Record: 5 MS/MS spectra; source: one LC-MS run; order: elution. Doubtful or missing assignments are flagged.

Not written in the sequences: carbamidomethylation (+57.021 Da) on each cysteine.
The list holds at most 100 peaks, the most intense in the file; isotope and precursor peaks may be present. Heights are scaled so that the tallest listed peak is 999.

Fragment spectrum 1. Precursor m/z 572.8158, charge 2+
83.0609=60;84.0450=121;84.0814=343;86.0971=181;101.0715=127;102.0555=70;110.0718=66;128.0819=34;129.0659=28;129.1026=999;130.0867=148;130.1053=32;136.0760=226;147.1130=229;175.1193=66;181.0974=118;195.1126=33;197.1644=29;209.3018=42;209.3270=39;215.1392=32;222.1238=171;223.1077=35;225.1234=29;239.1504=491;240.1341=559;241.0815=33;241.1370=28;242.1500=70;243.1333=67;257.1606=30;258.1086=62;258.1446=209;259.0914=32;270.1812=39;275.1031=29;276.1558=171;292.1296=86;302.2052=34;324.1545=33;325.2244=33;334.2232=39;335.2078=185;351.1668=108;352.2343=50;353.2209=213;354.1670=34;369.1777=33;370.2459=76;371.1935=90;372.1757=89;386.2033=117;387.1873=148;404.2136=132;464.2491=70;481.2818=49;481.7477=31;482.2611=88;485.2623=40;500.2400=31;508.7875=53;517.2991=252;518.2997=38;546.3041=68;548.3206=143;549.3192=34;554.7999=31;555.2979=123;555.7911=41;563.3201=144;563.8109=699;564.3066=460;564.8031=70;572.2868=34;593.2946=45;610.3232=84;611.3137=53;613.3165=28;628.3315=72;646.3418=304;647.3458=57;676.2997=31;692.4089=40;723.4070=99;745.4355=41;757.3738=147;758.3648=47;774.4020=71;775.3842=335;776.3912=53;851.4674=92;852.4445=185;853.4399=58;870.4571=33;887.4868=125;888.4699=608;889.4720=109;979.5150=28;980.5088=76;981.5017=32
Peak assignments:
84.0450: imm(E-H2O)
84.0814: imm(K-NH3)
86.0971: imm(L/I)
101.0715: a1+
102.0555: imm(E)
129.1026: y1-H2O+
130.0867: y1-NH3+
130.1053: y1-H2O+ M+1
147.1130: y1+
215.1392: int. LQ(+0.98)-CO
239.1504: b2-H2O+
240.1341: b2-NH3+
241.0815: int. Q(+0.98)E-H2O
241.1370: b2-NH3+ M+1
242.1500: int. LQ
243.1333: int. LQ(+0.98)
257.1606: b2+
258.1086: int. QE
258.1446: y2-H2O+
259.0914: int. Q(+0.98)E
276.1558: y2+
352.2343: b3-H2O+
353.2209: b3-NH3+
354.1670: int. LQ(+0.98)E-H2O
370.2459: b3+
371.1935: int. ELQ
372.1757: int. LQ(+0.98)E
386.2033: y3-H2O+
387.1873: y3-NH3+
404.2136: y3+
481.2818: b4-H2O+
482.2611: b4-NH3+
485.2623: int. LQ(+0.98)EL
508.7875: y8++
517.2991: y4+
518.2997: y4+ M+1
563.8109: p-H2O++
610.3232: b5-H2O+
628.3315: b5+
646.3418: y5+
647.3458: y5+ M+1
723.4070: b6-H2O+
757.3738: y6-H2O+
758.3648: y6-NH3+
775.3842: y6+
776.3912: y6+ M+1
851.4674: b7-H2O+
852.4445: b7-NH3+
870.4571: y7-H2O+
888.4699: y7+
889.4720: y7+ M+1
980.5088: b8-H2O+
Call: QKLQ(+0.98)ELQEK (prob. 99%)
Modifications: deamidation on Q4
Formula: C49H85N13O18
Cleavages seen: 8 of 8
Neutral mass: 1143.617 Da

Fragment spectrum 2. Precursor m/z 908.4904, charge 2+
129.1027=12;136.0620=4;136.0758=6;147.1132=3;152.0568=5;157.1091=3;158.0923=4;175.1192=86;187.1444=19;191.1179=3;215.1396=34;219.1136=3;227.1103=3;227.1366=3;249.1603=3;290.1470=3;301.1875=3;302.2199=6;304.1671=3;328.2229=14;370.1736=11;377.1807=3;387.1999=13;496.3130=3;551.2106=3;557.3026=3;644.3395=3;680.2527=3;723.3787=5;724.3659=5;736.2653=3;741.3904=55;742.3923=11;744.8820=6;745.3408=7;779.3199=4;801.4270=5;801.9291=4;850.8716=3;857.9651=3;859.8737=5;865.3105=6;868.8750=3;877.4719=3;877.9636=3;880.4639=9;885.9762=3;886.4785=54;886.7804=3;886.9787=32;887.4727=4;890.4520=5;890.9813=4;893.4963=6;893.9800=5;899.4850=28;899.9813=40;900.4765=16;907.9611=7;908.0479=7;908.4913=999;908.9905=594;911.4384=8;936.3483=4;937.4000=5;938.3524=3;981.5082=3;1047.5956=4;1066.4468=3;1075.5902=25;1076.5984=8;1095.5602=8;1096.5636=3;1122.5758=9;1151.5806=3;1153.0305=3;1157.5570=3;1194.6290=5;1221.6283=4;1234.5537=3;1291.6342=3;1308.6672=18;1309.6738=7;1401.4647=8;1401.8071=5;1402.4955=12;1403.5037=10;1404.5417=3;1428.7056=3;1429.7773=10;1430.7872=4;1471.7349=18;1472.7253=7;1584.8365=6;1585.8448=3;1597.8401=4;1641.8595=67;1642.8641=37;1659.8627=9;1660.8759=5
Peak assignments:
136.0758: imm(Y)
157.1091: y1-H2O+
158.0923: y1-NH3+
175.1192: y1+
227.1366: b2+
290.1470: y2+
370.1736: y3-NH3+
387.1999: y3+
557.3026: y5+
644.3395: y6+
723.3787: y7-H2O+
724.3659: y7-NH3+
741.3904: y7+
742.3923: y7+ M+1
880.4639: y8-NH3+
899.4850: p-H2O++
899.9813: p-NH3++
900.4765: p-NH3++ M+1
908.4913: p++
908.9905: p++ M+1
1047.5956: a9+
1075.5902: b9+
1076.5984: b9+ M+1
1429.7773: b13+
1430.7872: b13+ M+1
1641.8595: b15+
1642.8641: b15+ M+1
Call: (+26.02)-TVIYSSNKRPSGIPDR (prob. 40%) or none of these (prob. 60%)
Neutral mass: 1814.966 Da

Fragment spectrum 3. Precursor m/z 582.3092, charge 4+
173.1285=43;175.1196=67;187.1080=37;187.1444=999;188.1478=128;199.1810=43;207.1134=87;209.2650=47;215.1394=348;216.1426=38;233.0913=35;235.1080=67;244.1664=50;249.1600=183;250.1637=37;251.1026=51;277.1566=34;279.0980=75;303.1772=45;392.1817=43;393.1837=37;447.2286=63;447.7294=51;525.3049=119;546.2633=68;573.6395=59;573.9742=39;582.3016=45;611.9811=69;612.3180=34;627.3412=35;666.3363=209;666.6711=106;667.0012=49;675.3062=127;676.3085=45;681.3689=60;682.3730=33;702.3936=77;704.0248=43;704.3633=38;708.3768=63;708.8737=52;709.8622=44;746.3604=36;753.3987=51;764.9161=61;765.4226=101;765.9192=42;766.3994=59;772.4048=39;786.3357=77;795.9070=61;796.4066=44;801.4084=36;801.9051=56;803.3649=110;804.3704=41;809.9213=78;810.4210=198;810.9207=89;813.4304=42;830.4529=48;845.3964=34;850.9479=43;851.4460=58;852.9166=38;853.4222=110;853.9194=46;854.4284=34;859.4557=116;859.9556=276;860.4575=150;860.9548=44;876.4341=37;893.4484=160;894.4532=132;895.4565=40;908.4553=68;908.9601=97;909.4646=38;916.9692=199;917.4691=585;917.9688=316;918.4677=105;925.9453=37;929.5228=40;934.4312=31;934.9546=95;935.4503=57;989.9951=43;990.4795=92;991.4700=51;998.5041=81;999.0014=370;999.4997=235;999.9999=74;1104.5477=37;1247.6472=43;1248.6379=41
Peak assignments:
187.1444: a2+
188.1478: a2+ M+1
215.1394: b2+
216.1426: b2+ M+1
392.1817: int. IYD
447.2286: y8++
447.7294: y8++ M+1
681.3689: y6+
682.3730: y6+ M+1
801.4084: b7-H2O+
809.9213: y15++
810.4210: y15++ M+1
810.9207: y15++ M+2
850.9479: y16-NH3++
851.4460: y16-NH3++ M+1
859.4557: y16++
859.9556: y16++ M+1
860.4575: y16++ M+2
860.9548: y16++ M+3
893.4484: y8+
894.4532: y8+ M+1
895.4565: y8+ M+2
908.4553: y17-NH3++
908.9601: y17-NH3++ M+1
909.4646: y17-NH3++ M+2
916.9692: y17++
917.4691: y17++ M+1
917.9688: y17++ M+2
918.4677: y17++ M+3
989.9951: y18-NH3++
998.5041: y18++
999.0014: y18++ M+1
999.4997: y18++ M+2
999.9999: y18++ M+3
1247.6472: y12+
Call: TLIYDVNTRPSGIPDRFSGSK with an M+3 precursor (prob. 90%)
Modifications: none
Formula: C102H163N29O33
Cleavages seen: 8 of 20
Neutral mass: 2325.208 Da (M+3 peak)

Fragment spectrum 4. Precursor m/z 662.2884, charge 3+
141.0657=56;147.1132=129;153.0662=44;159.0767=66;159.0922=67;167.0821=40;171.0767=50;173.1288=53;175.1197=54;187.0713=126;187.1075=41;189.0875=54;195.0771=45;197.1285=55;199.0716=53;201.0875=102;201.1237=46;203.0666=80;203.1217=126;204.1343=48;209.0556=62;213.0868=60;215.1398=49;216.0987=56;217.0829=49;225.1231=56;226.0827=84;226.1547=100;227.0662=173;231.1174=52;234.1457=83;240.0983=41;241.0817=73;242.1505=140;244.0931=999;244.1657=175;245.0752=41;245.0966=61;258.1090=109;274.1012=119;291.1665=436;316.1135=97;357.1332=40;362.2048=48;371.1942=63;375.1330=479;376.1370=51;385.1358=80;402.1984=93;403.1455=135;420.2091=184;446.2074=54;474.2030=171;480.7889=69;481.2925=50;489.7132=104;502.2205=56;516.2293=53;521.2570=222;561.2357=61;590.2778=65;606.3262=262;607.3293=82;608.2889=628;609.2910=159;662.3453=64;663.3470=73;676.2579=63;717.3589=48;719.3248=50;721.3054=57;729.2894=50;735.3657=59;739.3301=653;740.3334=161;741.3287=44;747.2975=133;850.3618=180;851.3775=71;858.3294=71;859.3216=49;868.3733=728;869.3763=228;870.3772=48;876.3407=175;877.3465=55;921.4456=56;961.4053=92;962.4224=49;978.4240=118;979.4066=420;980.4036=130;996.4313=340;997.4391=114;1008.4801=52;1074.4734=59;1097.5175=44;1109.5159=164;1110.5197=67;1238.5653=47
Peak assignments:
147.1132: y1+
159.0767: int. DA-CO
171.0767: int. ST-H2O
187.0713: int. DA
187.1075: int. VS
189.0875: int. ST
201.0875: int. AE
203.0666: int. SD
203.1217: int. MV-CO
216.0987: a2+
226.0827: b2-H2O+
227.0662: b2-NH3+
231.1174: int. MV
234.1457: y2+
240.0983: int. QE-H2O
242.1505: int. LQ
244.0931: b2+
245.0966: b2+ M+1
258.1090: int. QE
274.1012: int. SDA
291.1665: y3+
316.1135: int. DAE
371.1942: int. ELQ
375.1330: b3+
376.1370: b3+ M+1
402.1984: y4-H2O+
403.1455: int. SDAE
420.2091: y4+
446.2074: a4+
474.2030: b4+
489.7132: y9-H2O++
521.2570: y5+
561.2357: b5+
590.2778: y6-H2O+
608.2889: y6+
609.2910: y6+ M+1
676.2579: b6+
729.2894: b7-H2O+
739.3301: y7+
740.3334: y7+ M+1
747.2975: b7+
850.3618: y8-H2O+
858.3294: b8-H2O+
859.3216: b8-NH3+
868.3733: y8+
869.3763: y8+ M+1
870.3772: y8+ M+2
876.3407: b8+
877.3465: b8+ M+1
978.4240: y9-H2O+
979.4066: y9-NH3+
980.4036: y9-NH3+ M+1
996.4313: y9+
997.4391: y9+ M+1
1109.5159: y10+
1110.5197: y10+ M+1
1238.5653: y11+
Call: DQMVSDAELQEMSTEGSK (prob. 99%)
Modifications: none
Formula: C78H129N21O35S2
Cleavages seen: 16 of 17
Neutral mass: 1983.843 Da

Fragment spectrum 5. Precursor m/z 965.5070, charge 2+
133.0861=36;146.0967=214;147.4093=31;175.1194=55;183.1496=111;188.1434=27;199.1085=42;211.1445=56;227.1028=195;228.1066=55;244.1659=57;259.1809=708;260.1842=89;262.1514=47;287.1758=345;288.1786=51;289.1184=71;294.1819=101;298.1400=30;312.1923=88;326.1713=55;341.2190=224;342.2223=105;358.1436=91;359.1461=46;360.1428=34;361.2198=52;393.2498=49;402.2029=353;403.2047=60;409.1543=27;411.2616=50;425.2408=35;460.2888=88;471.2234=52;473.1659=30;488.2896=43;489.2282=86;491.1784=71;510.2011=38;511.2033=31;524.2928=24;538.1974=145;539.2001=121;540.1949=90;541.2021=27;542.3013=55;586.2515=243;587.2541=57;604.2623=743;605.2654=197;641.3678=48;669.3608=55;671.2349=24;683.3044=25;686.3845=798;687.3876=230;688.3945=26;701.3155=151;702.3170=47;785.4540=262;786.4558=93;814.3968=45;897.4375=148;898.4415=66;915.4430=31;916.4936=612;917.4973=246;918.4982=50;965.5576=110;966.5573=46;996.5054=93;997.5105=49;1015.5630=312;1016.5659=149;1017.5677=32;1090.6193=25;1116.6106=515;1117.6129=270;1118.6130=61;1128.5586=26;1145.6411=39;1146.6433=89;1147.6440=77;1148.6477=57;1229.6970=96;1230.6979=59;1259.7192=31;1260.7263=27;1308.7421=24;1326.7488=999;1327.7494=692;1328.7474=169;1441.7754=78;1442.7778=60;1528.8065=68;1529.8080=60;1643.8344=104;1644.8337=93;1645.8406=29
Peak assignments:
175.1194: y1+
183.1496: int. PI-CO
199.1085: int. PE-CO
211.1445: int. PI
227.1028: int. PE
228.1066: int. PE M+1
259.1809: a2+
260.1842: a2+ M+1
262.1514: y2+
287.1758: b2+
288.1786: b2+ M+1
294.1819: int. PIT-H2O
312.1923: int. PIT
326.1713: int. DPI
361.2198: y3+
402.2029: b3+
403.2047: b3+ M+1
411.2616: int. PITV
425.2408: int. VPEV
460.2888: y4+
471.2234: b4-H2O+
542.3013: int. PITVM
586.2515: b5-H2O+
587.2541: b5-H2O+ M+1
604.2623: b5+
605.2654: b5+ M+1
641.3678: int. PITVMV
669.3608: y6-NH3+
683.3044: b6-H2O+
686.3845: y6+
687.3876: y6+ M+1
688.3945: y6+ M+2
701.3155: b6+
702.3170: b6+ M+1
785.4540: y7+
786.4558: y7+ M+1
814.3968: b7+
897.4375: b8-H2O+
898.4415: b8-H2O+ M+1
915.4430: b8+
916.4936: y8+
917.4973: y8+ M+1
918.4982: y8+ M+2
996.5054: b9-H2O+
997.5105: b9-H2O+ M+1
1015.5630: y9+
1016.5659: y9+ M+1
1017.5677: y9+ M+2
1116.6106: y10+
1117.6129: y10+ M+1
1118.6130: y10+ M+2
1229.6970: y11+
1230.6979: y11+ M+1
1308.7421: y12-H2O+
1326.7488: y12+
1327.7494: y12+ M+1
1328.7474: y12+ M+2
1441.7754: y13+
1442.7778: y13+ M+1
1528.8065: y14+
1529.8080: y14+ M+1
1643.8344: y15+
1644.8337: y15+ M+1
1645.8406: y15+ M+2
Call: (+26.02)-LFDSDPITVMVPEVVSR (prob. 90%)
Modifications: an acetaldehyde adduct on the N-terminus
Cleavages seen: 14 of 16
Neutral mass: 1928.999 Da

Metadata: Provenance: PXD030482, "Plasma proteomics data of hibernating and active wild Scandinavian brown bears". The sample material stems from Ursus arctos arctos. EDTA plasma denatured with deoxycholate, reduced, alkylated, 50K MWCO filtration, permeate trypsin digested, StageTip desalted; nanoLC (C18, 60 min gradient) Q Exactive HF, data-dependent top-20 HCD, positive mode. Sample details: material: blood plasma (EDTA); extract: 50K MWCO filter permeate. Digested with trypsin. Spectra were acquired by HCD fragmentation; the instrument was Q Exactive HF.